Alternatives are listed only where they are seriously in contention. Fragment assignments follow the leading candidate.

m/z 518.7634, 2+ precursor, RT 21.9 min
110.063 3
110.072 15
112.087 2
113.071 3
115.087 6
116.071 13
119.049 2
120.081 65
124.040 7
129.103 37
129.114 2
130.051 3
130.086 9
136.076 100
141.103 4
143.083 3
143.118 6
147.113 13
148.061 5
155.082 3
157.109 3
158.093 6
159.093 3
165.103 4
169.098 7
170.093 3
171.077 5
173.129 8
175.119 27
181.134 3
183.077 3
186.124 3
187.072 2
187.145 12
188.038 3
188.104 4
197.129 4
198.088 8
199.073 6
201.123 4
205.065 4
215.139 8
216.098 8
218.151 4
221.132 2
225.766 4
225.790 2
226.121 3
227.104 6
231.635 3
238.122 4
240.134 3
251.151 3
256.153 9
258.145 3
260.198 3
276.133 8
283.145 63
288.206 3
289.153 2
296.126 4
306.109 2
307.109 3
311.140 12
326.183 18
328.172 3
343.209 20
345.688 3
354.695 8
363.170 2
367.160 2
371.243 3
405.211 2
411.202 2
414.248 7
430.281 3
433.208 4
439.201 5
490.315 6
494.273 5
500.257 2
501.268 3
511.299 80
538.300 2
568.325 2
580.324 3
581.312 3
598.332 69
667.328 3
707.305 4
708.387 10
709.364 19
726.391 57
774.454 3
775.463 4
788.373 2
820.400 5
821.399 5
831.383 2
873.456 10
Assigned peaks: 175.119 (y_1), 343.209 (y_3), 414.248 (y_4), 511.299 (y_5), 256.153 (y_5^2+), 598.332 (y_6), 726.391 (y_7), 873.456 (y_8), 311.140 (b_2), 439.201 (b_3), 157.109 (y_1-18), 158.093 (y_1-17), 326.183 (y_3-17), 494.273 (y_5-17), 580.324 (y_6-18), 708.387 (y_7-18), 709.364 (y_7-17), 354.695 (y_7-18^2+), 283.145 (a_2), 411.202 (a_3), 141.103 (internal PA-28), 169.098 (internal PA), 188.104 (internal QS-28), 198.088 (internal QS-18), 216.098 (internal QS), 240.134 (internal APA), 276.133 (internal FQ), 112.087 (Imm-R-17), 120.081 (Imm-F), 129.114 (Imm-R), 136.076 (Imm-Y)
Proposed peptide: YFQSPAPAR - 0.99
Modifications: none
Molecular formula: C48H69N13O13
Monoisotopic mass: 1035.5138 Da
Intensity explained: 67%
Bond coverage: 7 of 8
Neutral mass: 1035.512 Da
Order not shown by the fragments: P7-A8

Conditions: Proteolysis was carried out with trypsin. Note that fragmentation was by HCD.